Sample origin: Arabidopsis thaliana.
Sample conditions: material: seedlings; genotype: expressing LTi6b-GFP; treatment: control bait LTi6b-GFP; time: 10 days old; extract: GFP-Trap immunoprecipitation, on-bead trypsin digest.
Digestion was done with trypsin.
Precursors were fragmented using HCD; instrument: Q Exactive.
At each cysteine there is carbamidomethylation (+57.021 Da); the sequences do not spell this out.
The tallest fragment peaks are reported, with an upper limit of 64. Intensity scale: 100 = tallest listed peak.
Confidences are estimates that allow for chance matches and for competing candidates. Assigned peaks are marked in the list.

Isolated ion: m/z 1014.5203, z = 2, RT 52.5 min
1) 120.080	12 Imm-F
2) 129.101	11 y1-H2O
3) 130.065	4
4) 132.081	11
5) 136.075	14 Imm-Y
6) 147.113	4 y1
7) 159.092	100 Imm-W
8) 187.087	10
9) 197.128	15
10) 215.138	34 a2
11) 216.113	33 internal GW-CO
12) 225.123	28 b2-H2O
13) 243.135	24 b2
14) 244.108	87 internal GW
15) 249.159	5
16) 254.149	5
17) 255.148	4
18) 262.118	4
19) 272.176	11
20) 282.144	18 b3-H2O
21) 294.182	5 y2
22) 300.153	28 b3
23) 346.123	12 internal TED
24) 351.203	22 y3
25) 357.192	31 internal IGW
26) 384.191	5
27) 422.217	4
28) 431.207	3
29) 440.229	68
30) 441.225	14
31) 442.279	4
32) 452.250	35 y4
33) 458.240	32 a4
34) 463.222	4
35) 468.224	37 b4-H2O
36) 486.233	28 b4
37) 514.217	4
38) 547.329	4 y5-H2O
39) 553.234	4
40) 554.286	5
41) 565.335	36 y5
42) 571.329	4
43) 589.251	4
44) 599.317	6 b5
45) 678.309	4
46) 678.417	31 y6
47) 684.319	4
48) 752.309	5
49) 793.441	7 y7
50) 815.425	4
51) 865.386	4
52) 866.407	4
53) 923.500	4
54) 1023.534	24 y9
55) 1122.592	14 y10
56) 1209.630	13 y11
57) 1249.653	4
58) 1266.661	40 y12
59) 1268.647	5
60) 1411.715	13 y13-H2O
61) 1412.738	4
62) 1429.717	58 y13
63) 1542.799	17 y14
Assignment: EIGWIYGSVTEDILTGFK
Match confidence: near certain, 99%
Modifications: none
Calculated mass: 2027.0252 Da
Intensity explained: 79%
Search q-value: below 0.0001
Order not fixed by the main ion series: E1-I2, T10-E11